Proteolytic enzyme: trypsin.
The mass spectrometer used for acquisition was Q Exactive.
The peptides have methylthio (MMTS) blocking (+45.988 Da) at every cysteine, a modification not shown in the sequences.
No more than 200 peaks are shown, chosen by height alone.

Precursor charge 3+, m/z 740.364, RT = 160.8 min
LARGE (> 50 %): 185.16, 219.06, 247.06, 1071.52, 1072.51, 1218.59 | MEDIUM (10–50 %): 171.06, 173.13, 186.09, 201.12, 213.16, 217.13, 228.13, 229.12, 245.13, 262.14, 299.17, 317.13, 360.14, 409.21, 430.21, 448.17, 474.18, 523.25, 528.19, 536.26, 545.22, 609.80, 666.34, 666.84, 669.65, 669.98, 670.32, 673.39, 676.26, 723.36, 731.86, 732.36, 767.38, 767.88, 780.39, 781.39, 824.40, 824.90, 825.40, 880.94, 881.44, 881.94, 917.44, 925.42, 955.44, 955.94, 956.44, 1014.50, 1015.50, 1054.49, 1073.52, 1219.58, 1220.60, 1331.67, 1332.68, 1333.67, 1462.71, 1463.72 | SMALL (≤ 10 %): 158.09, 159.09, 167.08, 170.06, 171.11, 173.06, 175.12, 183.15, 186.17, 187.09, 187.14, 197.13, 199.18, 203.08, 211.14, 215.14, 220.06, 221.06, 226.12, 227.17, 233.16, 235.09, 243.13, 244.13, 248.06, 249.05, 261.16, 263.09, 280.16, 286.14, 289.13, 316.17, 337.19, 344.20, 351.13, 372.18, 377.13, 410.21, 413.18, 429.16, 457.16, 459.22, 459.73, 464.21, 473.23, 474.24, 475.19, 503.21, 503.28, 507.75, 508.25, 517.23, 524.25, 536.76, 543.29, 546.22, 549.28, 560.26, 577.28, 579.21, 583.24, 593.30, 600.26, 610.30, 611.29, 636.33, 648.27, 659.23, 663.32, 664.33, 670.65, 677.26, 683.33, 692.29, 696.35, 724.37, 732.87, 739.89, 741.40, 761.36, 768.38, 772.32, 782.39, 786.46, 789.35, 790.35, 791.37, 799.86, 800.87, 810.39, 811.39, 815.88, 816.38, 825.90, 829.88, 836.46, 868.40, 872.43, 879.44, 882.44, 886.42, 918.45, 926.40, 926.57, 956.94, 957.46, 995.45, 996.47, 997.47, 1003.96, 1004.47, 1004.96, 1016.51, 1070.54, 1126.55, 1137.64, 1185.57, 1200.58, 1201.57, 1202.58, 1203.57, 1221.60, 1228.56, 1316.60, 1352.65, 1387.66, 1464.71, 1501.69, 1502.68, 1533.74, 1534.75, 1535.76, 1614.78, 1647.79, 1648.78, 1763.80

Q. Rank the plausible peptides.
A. LVPCLNAMLFGPHGSINFDK
ID confidence: very high

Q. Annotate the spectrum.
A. int NA-CO (158.09), int SI-CO (173.13), a2 (185.16), int NA (186.09), a2 iso1 (186.17), int NA iso1 (187.09), int VP (197.13), int SI (201.12), int AM (203.08), b2 (213.16), int ML-CO (217.13), int PC-CO (219.06), int PC-CO iso1 (220.06), int LN (228.13), int LF-CO (233.16), int CL-CO (235.09), y2-H2O (244.13), int ML (245.13), int PC (247.06), int PC iso1 (248.06), int LF (261.16), y2 (262.14), int CL (263.09), int LNA (299.17), int AML (316.17), int NAM (317.13), int PCL (360.14), int GSIN (372.18), int CLN (377.13), y3 (409.21), y3 iso1 (410.21), int LNAM (430.21), int CLNA (448.17), y8++ (459.22), y8++ iso1 (459.73), int PCLN (474.18), int PCLN iso1 (475.19), y9++ (507.75), y9++ iso1 (508.25), y4 (523.25), y10++ (536.26), y10++ iso1 (536.76), int PCLNA (545.22), int PCLNA iso1 (546.22), y11++ (609.80), y11++ iso1 (610.30), y5 (636.33), y12++ (666.34), y12++ iso1 (666.84), y18+++ (669.65), y18+++ iso1 (669.98), y18+++ iso2 (670.32), y18+++ iso3 (670.65), int PCLNAM (676.26), int PCLNAM iso1 (677.26), y6 (723.36), y6 iso1 (724.37), y13++ (731.86), y13++ iso1 (732.36), y13++ iso2 (732.87), y14++ (767.38), y14++ iso1 (767.88), y14++ iso2 (768.38), y7 (780.39), y7 iso1 (781.39), y7 iso2 (782.39), y15-NH3++ (815.88), y15-NH3++ iso1 (816.38), y15++ (824.40), y15++ iso1 (824.90), y15++ iso2 (825.40), y15++ iso3 (825.90), y16-NH3++ (872.43), y16++ (880.94), y16++ iso1 (881.44), y16++ iso2 (881.94), y16++ iso3 (882.44), y8 (917.44), y8 iso1 (918.45), y17++ (955.44), y17++ iso1 (955.94), y17++ iso2 (956.44), y17++ iso3 (956.94), y18-NH3++ (995.45), y18++ (1003.96), y18++ iso1 (1004.47), y9 (1014.50), y9 iso1 (1015.50), y10-NH3 (1054.49), y10 (1071.52), y11-H2O (1200.58), y11 (1218.59), y11 iso1 (1219.58), y12 (1331.67), y12 iso1 (1332.68), y12 iso2 (1333.67), y13 (1462.71), y13 iso1 (1463.72), y13 iso2 (1464.71), y14 (1533.74), y14 iso1 (1534.75), y14 iso2 (1535.76), y15 (1647.79)